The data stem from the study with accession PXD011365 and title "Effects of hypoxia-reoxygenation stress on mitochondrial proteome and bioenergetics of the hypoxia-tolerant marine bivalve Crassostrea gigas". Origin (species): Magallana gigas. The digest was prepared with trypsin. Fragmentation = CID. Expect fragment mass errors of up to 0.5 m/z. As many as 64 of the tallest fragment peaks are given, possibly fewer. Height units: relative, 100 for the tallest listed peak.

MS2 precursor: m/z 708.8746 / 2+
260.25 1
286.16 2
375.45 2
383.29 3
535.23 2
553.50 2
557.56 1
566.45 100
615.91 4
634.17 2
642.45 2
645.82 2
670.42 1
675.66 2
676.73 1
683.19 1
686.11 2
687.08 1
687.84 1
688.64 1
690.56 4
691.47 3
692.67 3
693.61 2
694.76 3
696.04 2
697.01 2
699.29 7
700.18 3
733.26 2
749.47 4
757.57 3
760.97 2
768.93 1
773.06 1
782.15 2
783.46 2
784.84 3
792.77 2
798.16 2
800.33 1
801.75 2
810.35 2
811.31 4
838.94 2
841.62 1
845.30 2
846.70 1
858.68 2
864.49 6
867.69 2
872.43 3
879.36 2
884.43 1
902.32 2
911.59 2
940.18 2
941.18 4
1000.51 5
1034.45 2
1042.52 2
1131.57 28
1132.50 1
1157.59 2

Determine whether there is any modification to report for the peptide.
No.

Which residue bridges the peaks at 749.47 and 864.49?
The gap equals 115.02 and corresponds to aspartate (D), which has a residue mass of 115.03.

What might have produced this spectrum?
#1 EGVPGLDNFLDKL (prob. 99%)

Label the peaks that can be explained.
mz,ion
749.47,y6
864.49,y7
1034.45,y9
1131.57,y10
566.45,y10^2
615.91,y11^2
286.16,b3
383.29,b4
1042.52,b10
1157.59,b11
535.23,b6-H2O
1132.50,y10 13C

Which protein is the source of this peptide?
Uncharacterized protein (CGI_10017178, K1QFW9), residues 839 to 851; the same sequence is also encoded elsewhere (other genes: 3).

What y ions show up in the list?
y6, y7, y9, y10 and y11.

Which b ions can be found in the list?
b3, b4, b10 and b11.